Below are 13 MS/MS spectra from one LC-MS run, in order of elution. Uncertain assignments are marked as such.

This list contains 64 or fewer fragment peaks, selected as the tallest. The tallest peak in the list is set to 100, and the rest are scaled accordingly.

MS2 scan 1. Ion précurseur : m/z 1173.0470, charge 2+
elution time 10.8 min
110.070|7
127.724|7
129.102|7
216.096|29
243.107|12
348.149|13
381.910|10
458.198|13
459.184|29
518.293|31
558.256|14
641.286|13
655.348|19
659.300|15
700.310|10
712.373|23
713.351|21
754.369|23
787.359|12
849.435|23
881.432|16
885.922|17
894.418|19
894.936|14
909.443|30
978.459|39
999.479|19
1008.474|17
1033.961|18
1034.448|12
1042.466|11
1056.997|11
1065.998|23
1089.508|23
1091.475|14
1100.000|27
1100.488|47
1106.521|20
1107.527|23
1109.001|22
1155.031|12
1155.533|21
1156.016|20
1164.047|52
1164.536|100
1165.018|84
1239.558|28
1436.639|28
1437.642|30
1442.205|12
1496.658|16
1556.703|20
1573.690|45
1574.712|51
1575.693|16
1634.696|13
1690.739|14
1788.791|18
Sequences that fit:
1) SQNQ[+0.9840]VTIHSQDQEHGHKENK 0.70
2) SQN[+0.9840]QVTIHSQDQEHGHKENK 0.25
Localization is not certain.
From protein: Semenogelin-2 (SEMG2, Q02383) | Protein positions: 326-345
Marked peaks, assuming the first: y4 = 518.293, y5 = 655.348, y6 = 712.373, y7 = 849.435, y8 = 978.459, y9 = 1106.521, y12 = 1436.639, y13 = 1573.690, y13^2 = 787.359, y15^2 = 894.418, y17^2 = 1008.474, b2 = 216.096, b4 = 459.184, b5 = 558.256, b6 = 659.300, b8 = 909.443, b11 = 1239.558, b13 = 1496.658, b15 = 1690.739, b19^2 = 1100.000, y1-H2O = 129.102, y9-NH3 = 1089.508, y13-NH3 = 1556.703, y15-NH3^2 = 885.922, y17-H2O^2 = 999.479, y18-NH3^2 = 1056.997, b6-H2O = 641.286, b7-H2O = 754.369, b10-NH3 = 1107.527, b18-H2O^2 = 1033.961, b18-NH3^2 = 1034.448, b19-NH3^2 = 1091.475, p-H2O^2 = 1164.047, p-NH3^2 = 1164.536, int(QN) = 243.107, imm H = 110.070, y12 iso1 = 1437.642

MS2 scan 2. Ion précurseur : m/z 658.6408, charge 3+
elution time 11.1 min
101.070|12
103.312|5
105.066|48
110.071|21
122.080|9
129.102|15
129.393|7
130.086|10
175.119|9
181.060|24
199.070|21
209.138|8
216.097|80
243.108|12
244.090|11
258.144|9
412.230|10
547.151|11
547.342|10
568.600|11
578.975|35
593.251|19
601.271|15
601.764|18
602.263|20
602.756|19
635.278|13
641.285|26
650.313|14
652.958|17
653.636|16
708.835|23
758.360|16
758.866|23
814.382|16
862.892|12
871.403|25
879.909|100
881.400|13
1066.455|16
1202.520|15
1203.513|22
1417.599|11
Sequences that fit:
1) SQNQVTIHSQ[+0.9840]DQEHGHK 0.35
2) SQNQVTIHSQDQ[+0.9840]EHGHK 0.35
3) SQN[+0.9840]QVTIHSQDQEHGHK 0.05
4) SQNQ[+0.9840]VTIHSQDQEHGHK 0.05
5) none of these 0.20
Localization is not certain.
Marked peaks, assuming the first: y9 = 1066.455, y10 = 1203.513, y10^2 = 602.263, y13^2 = 758.866, y15^2 = 879.909, b2 = 216.097, y1-H2O = 129.102, y1-NH3 = 130.086, y10-H2O^2 = 593.251, y14-NH3^2 = 814.382, y15-NH3^2 = 871.403, b2-NH3 = 199.070, b6-NH3 = 641.285, p-NH3^3 = 652.958, int(QN) = 243.108, imm Q = 101.070, imm H = 110.071

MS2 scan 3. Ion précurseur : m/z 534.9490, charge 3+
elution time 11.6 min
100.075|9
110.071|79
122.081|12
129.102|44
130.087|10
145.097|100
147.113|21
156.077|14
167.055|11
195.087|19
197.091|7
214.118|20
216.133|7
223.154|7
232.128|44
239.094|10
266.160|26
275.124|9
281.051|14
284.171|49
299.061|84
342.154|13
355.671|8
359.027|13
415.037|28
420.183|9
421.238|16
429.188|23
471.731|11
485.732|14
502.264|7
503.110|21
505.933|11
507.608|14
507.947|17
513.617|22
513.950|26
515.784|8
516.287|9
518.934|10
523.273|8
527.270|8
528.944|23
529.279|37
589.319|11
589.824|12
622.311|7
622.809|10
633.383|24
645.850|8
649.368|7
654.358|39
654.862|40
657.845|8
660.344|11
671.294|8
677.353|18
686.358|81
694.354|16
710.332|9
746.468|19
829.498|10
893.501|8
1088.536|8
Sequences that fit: unidentified

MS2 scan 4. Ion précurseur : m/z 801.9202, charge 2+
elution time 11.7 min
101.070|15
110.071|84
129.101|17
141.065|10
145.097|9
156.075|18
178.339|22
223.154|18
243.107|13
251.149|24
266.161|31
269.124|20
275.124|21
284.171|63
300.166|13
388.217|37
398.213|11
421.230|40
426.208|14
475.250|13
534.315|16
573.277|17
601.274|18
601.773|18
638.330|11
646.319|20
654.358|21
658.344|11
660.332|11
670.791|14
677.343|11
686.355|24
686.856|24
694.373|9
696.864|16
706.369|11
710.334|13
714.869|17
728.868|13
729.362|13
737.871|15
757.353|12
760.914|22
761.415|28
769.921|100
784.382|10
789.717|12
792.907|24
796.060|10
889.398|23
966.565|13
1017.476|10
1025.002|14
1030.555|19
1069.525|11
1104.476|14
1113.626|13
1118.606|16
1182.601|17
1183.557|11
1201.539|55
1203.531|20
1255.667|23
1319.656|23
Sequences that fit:
1) SKGH[+15.9949]FHM[+15.9949]IVIHHK 0.50
2) none of these 0.50
Marked peaks: y2 = 284.171, y3 = 421.230, y4 = 534.315, y8 = 1030.555, b4 = 426.208, b5 = 573.277, b6 = 710.334, b9 = 1069.525, b10 = 1182.601, b11 = 1319.656, b11^2 = 660.332, b12^2 = 728.868, y1-H2O = 129.101, y2-H2O = 266.161, y8-CH4SO = 966.565, y9-CH4SO = 1113.626, b10-CH4SO = 1118.606, b11-CH4SO = 1255.667, a4 = 398.213, p-CH4SO^2 = 769.921, p-H2O^2 = 792.907, imm H = 110.071

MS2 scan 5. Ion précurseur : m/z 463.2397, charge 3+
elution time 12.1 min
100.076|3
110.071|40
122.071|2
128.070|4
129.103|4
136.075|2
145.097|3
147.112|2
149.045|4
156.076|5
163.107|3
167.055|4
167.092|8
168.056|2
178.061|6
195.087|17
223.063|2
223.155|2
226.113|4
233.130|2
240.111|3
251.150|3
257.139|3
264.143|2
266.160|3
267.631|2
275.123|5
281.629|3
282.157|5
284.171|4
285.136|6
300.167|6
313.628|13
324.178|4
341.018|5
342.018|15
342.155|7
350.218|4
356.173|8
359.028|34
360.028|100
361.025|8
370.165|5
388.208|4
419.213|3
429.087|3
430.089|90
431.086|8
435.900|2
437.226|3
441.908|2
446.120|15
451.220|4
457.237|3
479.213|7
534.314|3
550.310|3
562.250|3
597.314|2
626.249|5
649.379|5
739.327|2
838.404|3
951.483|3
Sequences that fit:
1) GHFHM[+15.9949]IVIH[+15.9949]HK 0.45
2) GHFHM[+15.9949]IVIHH[+15.9949]K 0.30
3) none of these 0.25
Localization is not certain.
Marked peaks, assuming the first: y1 = 147.112, y2 = 284.171, y3 = 437.226, y4 = 550.310, y5 = 649.379, y9^2 = 597.314, b2 = 195.087, b3 = 342.155, b4 = 479.213, b4^2 = 240.111, b5 = 626.249, b5^2 = 313.628, b6 = 739.327, b6^2 = 370.165, b7 = 838.404, b8 = 951.483, y1-H2O = 129.103, y2-H2O = 266.160, y3-H2O = 419.213, b5-CH4SO = 562.250, a2 = 167.092, a4 = 451.220, p-CH4SO^3 = 441.908, p-H2O^3 = 457.237, imm H = 110.071

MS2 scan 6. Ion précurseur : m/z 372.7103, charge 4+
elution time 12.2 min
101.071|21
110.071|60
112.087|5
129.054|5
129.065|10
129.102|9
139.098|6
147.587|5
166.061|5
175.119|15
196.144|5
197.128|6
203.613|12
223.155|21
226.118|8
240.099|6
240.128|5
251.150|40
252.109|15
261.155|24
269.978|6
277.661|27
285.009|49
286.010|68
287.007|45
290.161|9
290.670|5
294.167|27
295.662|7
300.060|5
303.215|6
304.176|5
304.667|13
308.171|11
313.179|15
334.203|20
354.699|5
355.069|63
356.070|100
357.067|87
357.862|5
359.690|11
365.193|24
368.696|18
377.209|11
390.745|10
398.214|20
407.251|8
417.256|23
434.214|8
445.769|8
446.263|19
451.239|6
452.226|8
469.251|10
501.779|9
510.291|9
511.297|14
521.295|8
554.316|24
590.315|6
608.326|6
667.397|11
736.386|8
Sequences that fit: unassigned

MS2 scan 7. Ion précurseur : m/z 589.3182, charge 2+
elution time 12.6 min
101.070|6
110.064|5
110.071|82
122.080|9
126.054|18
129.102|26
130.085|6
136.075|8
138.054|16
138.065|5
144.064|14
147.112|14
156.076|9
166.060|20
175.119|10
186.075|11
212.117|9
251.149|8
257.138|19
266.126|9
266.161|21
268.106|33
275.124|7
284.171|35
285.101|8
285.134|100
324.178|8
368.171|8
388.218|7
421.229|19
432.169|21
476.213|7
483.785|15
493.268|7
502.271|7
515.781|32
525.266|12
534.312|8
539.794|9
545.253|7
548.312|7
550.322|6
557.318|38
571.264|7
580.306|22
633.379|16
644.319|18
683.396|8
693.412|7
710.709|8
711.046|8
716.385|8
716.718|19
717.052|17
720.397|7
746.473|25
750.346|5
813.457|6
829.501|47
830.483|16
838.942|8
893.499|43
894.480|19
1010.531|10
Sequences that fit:
1) FHM[+15.9949]IVIHHK 0.99
From protein: Semenogelin-2 (SEMG2, Q02383) | Protein positions: 123-131
Marked peaks: y1 = 147.112, y2 = 284.171, y3 = 421.229, y4 = 534.312, y5 = 633.379, y6 = 746.473, y7 = 893.499, y8^2 = 515.781, b2 = 285.134, b3 = 432.169, b4 = 545.253, b5 = 644.319, y1-H2O = 129.102, y1-NH3 = 130.085, y2-H2O = 266.161, y7-CH4SO = 829.501, y8-CH4SO^2 = 483.785, b3-CH4SO = 368.171, a2 = 257.138, p-CH4SO^2 = 557.318, p-H2O^2 = 580.306, int(IH) = 251.149, int(HH) = 275.124, int(HM[+15.9949]) = 285.101, imm H = 110.071

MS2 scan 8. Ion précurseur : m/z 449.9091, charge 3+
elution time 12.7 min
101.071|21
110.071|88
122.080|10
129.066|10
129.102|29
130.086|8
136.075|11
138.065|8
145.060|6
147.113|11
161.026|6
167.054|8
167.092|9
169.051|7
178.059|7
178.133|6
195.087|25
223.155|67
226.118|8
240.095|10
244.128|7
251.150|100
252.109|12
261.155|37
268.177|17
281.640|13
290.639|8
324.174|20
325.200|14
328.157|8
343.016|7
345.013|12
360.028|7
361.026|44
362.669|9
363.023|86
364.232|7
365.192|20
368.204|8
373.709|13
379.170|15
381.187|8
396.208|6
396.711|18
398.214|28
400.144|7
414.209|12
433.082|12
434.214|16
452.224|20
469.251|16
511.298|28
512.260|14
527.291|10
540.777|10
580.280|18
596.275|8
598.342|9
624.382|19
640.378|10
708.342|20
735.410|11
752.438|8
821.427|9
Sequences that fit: unknown

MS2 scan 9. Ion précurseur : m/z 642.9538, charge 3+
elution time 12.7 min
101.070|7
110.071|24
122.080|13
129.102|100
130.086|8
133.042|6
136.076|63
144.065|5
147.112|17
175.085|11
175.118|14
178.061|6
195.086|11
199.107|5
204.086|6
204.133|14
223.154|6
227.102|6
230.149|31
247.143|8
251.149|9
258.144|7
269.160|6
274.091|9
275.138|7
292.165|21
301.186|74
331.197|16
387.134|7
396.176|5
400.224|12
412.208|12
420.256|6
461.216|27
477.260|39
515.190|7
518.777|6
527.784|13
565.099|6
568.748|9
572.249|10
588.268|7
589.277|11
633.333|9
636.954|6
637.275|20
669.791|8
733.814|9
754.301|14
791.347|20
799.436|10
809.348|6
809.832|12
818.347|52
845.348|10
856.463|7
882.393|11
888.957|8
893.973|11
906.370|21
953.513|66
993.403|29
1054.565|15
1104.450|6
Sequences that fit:
1) YKKPEC[+57.0215]QSDW[+15.9949]QC[+57.0215]PGK 0.90
From protein: Antileukoproteinase (SLPI, P03973) | Protein positions: 46-60
Marked peaks: y1 = 147.112, y2 = 204.133, y3 = 301.186, y4 = 461.216, y5 = 589.277, y6 = 791.347, y6^2 = 396.176, y7 = 906.370, y8 = 993.403, y12^2 = 754.301, y13^2 = 818.347, y14^2 = 882.393, b2 = 292.165, b3 = 420.256, b9^2 = 568.748, b10^2 = 669.791, b11^2 = 733.814, y1-H2O = 129.102, y1-NH3 = 130.086, y5-NH3 = 572.249, y9-NH3 = 1104.450, y13-H2O^2 = 809.348, y13-NH3^2 = 809.832, b2-NH3 = 275.138, p-H2O^3 = 636.954, p-NH3^3 = 637.275, int(PE-CO) = 199.107, int(PE) = 227.102, int(PEC[+57.0215]) = 387.134, int(PEC[+57.0215]Q) = 515.190, imm Q = 101.070, imm C(cam) = 133.042, imm Y = 136.076

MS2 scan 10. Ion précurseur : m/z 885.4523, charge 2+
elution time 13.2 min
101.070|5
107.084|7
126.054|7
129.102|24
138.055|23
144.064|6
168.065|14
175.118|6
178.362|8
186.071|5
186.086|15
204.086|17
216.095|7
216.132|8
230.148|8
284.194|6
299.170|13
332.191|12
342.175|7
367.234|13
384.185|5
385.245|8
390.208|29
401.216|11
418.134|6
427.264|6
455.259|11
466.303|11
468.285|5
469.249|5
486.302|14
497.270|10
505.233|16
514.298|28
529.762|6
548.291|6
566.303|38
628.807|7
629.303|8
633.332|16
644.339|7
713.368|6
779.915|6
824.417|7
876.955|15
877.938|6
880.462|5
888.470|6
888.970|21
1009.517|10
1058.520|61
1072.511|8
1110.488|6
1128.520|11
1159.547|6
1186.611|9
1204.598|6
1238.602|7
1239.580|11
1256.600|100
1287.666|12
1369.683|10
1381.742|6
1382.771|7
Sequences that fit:
1) SKGQLPSGSSQFPHGQK 0.99
From protein: Semenogelin-2 (SEMG2, Q02383) | Protein positions: 28-44
Marked peaks: y3 = 332.191, y4 = 469.249, y5 = 566.303, y6 = 713.368, y10 = 1072.511, y11 = 1159.547, y12 = 1256.600, y12^2 = 628.807, y13 = 1369.683, b2 = 216.132, b4 = 401.216, b5 = 514.298, b12 = 1204.598, y1-H2O = 129.102, y12-H2O = 1238.602, y12-NH3 = 1239.580, b4-NH3 = 384.185, b5-NH3 = 497.270, b9-H2O = 824.417, a5 = 486.302, int(GQL) = 299.170, int(KGQL) = 427.264, imm Q = 101.070, y12^2 iso1 = 629.303

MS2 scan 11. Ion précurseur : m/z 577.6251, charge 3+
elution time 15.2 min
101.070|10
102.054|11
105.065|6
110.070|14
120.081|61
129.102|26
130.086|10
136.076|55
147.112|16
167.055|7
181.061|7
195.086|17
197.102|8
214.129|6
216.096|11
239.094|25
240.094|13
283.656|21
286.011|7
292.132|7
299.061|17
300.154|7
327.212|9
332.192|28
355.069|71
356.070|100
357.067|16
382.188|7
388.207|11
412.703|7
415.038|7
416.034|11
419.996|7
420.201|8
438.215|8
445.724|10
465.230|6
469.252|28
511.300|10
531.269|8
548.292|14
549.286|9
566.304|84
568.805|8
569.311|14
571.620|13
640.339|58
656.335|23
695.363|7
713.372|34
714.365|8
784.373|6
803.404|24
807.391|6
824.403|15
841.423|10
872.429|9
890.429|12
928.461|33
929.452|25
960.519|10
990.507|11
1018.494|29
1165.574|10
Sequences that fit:
1) GRLP[+15.9949]SEFSQFPHGQK 0.55
2) none of these 0.45
Marked peaks: y1 = 147.112, y3 = 332.192, y4 = 469.252, y5 = 566.304, y5^2 = 283.656, y6 = 713.372, y7 = 841.423, y8 = 928.461, b2 = 214.129, b3 = 327.212, b6 = 656.335, b7 = 803.404, b8 = 890.429, b8^2 = 445.724, b9 = 1018.494, b10 = 1165.574, y1-H2O = 129.102, y1-NH3 = 130.086, y7-NH3 = 824.403, y7-NH3^2 = 412.703, b2-NH3 = 197.102, b8-H2O = 872.429, b14-NH3^2 = 784.373, p-H2O^3 = 571.620, int(HG) = 195.086, int(SQ) = 216.096, int(FPH) = 382.188, int(PHGQ) = 420.201, imm Q = 101.070, imm E = 102.054, imm H = 110.070, imm F = 120.081

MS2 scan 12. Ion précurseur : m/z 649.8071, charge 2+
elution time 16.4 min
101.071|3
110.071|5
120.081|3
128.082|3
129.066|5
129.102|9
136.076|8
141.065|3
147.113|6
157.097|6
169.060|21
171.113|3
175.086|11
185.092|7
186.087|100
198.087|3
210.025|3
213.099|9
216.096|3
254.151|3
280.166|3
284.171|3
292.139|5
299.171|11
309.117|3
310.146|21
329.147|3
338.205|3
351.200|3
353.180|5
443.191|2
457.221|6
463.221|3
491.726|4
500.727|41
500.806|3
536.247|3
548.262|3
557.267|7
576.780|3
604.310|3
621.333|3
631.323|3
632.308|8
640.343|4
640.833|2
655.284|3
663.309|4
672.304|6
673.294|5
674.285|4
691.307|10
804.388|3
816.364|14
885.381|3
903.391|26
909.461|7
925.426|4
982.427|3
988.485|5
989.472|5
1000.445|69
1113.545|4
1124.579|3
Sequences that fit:
1) GQLPSGSSQFPHG 0.99
From protein: Semenogelin-2 (SEMG2, Q02383) | Protein positions: 30-42
Marked peaks: y2 = 213.099, y3 = 310.146, y4 = 457.221, y6 = 672.304, y8 = 816.364, y9 = 903.391, y10 = 1000.445, y10^2 = 500.727, y11 = 1113.545, y11^2 = 557.267, b2 = 186.087, b3 = 299.171, b10 = 989.472, y3-H2O = 292.139, y6-NH3 = 655.284, y9-H2O = 885.381, y9-H2O^2 = 443.191, y10-H2O = 982.427, y10-H2O^2 = 491.726, y11-H2O^2 = 548.262, b2-NH3 = 169.060, int(PS-CO) = 157.097, int(PS) = 185.092, int(SQ-H2O) = 198.087, int(SQ) = 216.096, int(PSGS) = 329.147, imm Q = 101.071, imm H = 110.071, imm F = 120.081

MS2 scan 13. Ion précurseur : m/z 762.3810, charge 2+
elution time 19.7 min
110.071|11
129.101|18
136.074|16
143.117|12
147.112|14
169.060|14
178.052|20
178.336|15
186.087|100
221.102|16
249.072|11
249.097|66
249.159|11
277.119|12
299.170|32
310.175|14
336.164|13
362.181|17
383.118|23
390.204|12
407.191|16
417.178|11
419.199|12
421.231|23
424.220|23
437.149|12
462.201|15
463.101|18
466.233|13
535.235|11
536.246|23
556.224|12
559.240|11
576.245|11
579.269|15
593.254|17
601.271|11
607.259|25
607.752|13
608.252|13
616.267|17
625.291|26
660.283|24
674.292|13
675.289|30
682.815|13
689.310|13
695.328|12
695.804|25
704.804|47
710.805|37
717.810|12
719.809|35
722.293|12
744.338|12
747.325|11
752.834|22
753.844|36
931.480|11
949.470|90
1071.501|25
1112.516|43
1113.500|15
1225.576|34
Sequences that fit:
1) GQILM[+31.9898]PNIGYGSNK 0.40
2) none of these 0.60
Marked peaks: y1 = 147.112, y6 = 625.291, y9 = 949.470, y11 = 1225.576, b2 = 186.087, b3 = 299.170, y1-H2O = 129.101, y9-H2O^2 = 466.233, b2-NH3 = 169.060, int(ILM[+31.9898]) = 390.204, imm Y = 136.074

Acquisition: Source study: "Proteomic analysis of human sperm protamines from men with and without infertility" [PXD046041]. The sample was obtained from Homo sapiens. Recorded for this sample: material: sperm; extract: acid-extracted protamines, gel bands of protamine 1 and 2. Protease used: trypsin. Mass spectrometer: Orbitrap Fusion Lumos.